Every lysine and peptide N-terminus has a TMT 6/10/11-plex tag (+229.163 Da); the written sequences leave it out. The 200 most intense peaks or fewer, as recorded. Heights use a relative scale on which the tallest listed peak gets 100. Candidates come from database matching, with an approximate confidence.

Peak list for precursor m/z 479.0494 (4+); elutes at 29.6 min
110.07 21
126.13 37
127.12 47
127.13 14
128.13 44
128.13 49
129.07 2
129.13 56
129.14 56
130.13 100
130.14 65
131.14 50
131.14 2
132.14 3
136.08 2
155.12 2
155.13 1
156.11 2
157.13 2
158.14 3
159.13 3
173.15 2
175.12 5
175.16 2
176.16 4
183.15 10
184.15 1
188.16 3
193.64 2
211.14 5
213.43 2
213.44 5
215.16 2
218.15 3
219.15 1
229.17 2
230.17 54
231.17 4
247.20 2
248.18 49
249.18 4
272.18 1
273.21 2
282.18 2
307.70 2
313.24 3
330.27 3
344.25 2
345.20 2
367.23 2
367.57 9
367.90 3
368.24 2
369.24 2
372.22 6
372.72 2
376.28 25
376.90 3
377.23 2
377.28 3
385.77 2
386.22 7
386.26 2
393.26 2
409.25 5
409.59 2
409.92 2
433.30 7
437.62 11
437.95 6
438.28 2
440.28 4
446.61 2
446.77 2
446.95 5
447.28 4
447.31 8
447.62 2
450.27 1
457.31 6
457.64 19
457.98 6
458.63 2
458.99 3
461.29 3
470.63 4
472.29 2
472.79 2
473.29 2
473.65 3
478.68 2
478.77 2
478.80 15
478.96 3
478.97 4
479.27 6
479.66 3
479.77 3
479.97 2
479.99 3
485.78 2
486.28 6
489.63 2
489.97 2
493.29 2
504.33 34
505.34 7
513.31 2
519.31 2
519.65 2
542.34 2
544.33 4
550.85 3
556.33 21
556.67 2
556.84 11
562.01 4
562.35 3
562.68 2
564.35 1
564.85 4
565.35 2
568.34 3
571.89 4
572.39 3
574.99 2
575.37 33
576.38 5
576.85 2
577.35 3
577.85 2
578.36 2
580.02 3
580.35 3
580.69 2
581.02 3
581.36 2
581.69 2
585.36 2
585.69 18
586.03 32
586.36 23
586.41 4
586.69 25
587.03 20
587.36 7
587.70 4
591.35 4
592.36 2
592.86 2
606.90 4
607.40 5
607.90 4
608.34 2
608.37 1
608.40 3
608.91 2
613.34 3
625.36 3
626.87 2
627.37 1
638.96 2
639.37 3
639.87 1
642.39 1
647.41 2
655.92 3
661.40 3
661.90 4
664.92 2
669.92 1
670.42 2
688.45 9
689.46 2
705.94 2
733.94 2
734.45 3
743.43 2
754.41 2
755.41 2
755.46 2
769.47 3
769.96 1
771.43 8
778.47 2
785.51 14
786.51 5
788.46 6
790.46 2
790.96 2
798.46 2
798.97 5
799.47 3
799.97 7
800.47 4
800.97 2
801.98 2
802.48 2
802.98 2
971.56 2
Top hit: RAQGEKPLAGAK - 99%
Modifications: only the fixed ones
Molecular formula: C76[13C]12H152N21[15N]3O22
Calculated mass: 1912.1827 Da
Error: -7.4 ppm
Share of listed intensity explained: 60%
Bond coverage: 11 of 11
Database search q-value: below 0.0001
Peak identities: 126.13 = reporter; 127.12 = reporter; 127.13 = reporter; 128.13 = reporter; 128.13 = reporter; 129.13 = reporter; 129.14 = reporter; 130.13 = reporter; 130.14 = reporter; 131.14 = reporter; 131.14 = reporter; 132.14 = reporter isotope; 193.64 = b1++; 230.17 = cleaved tag; 231.17 = cleaved tag isotope; 282.18 = PLA internal; 376.28 = y1; 376.90 = b6+++; 377.23 = b6+++ isotope; 377.28 = y1 isotope; 386.22 = b5++; 393.26 = y6++; 409.25 = b7+++; 409.59 = b7+++ isotope; 409.92 = b7+++ 2nd isotope; 440.28 = b2-NH3; 446.95 = b8+++; 447.28 = b8+++ isotope; 447.31 = y2; 447.62 = b8+++ 2nd isotope; 457.31 = b2; 470.63 = b9+++; 489.63 = b10+++; 489.97 = b10+++ isotope; 504.33 = y3; 505.34 = y3 isotope; 513.31 = b11+++; 544.33 = GEK internal; 556.33 = b6-NH3++; 556.84 = b6-NH3++ isotope; 564.85 = b6++; 565.35 = b6++ isotope; 568.34 = b3-NH3; 571.89 = y7++; 572.39 = y7++ isotope; 575.37 = y4; 576.38 = y4 isotope; 625.36 = b4-NH3; 642.39 = b4; 655.92 = y9-H2O++; 661.40 = b8-NH3++; 661.90 = b8-NH3++ isotope; 664.92 = y9++; 669.92 = b8++; 688.45 = y5; 689.46 = y5 isotope; 733.94 = b10++; 734.45 = b10++ isotope; 743.43 = a5; 754.41 = b5-NH3; 755.41 = b5-NH3 isotope; 755.46 = y11-H2O++; 769.47 = b11++; 771.43 = b5; 785.51 = y6; 786.51 = y6 isotope

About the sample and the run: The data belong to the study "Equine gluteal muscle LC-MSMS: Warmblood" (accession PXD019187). Species of origin: Equus caballus. Recorded for this sample: strain: Warmblood; material: gluteus medius muscle; mixed groups: myofibrillar myopathy and control horses in one TMT10 set; extract: RIPA buffer protein extract, tryptic peptides. Enzyme: trypsin. Acquisition was done on Q Exactive HF.